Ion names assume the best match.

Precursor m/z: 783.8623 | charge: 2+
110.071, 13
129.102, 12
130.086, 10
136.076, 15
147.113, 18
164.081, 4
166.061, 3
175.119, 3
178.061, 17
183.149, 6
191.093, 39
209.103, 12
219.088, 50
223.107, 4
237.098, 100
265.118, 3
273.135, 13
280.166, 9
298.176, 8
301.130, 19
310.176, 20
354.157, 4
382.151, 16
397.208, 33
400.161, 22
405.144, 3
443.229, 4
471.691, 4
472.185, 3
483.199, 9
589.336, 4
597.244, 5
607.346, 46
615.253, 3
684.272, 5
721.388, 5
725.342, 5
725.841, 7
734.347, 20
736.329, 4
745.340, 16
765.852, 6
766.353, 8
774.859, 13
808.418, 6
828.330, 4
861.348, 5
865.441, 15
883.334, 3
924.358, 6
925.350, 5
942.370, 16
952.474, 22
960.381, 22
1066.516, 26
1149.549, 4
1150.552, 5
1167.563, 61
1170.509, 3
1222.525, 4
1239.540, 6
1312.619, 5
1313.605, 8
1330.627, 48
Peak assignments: imm H at 110.071 | y1-H2O at 129.102 | y1-NH3 at 130.086 | imm Y at 136.076 | y1 at 147.113 | a2 at 209.103 | b2-H2O at 219.088 | b2 at 237.098 | int. YT at 265.118 | int. HY-CO at 273.135 | int. PLS-H2O at 280.166 | int. PLS at 298.176 | int. HY at 301.130 | y2 at 310.176 | b3-H2O at 382.151 | y3 at 397.208 | b3 at 400.161 | b9-H2O 2+ at 471.691 | b9-NH3 2+ at 472.185 | b4-H2O at 483.199 | y5-H2O at 589.336 | b5-H2O at 597.244 | y5 at 607.346 | b5 at 615.253 | b6-H2O at 684.272 | y6 at 721.388 | y13-H2O 2+ at 725.342 | y13-H2O 2+ isotope at 725.841 | y13 2+ at 734.347 | parent-H2O 2+ at 774.859 | y7 at 808.418 | b8-H2O at 828.330 | y8 at 865.441 | b9-H2O at 942.370 | y9 at 952.474 | b9 at 960.381 | y10 at 1066.516 | y11-H2O at 1149.549 | y11-H2O isotope at 1150.552 | y11 at 1167.563 | b11 at 1170.509 | b12-H2O at 1239.540 | y12-H2O at 1312.619 | y12-NH3 at 1313.605 | y12 at 1330.627
Candidates, best first:
1. (ac)-GHYTNSGSNPLSYK, 80%
2. something else, 20%
Measured neutral mass: 1565.710 Da

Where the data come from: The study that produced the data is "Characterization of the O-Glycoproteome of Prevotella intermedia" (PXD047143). Species: Prevotella intermedia ATCC 25611 = DSM 20706. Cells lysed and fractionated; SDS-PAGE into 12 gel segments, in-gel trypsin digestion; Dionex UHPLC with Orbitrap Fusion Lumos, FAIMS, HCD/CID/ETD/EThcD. The proteins were cleaved with trypsin. MS/MS acquired on Orbitrap Fusion Lumos.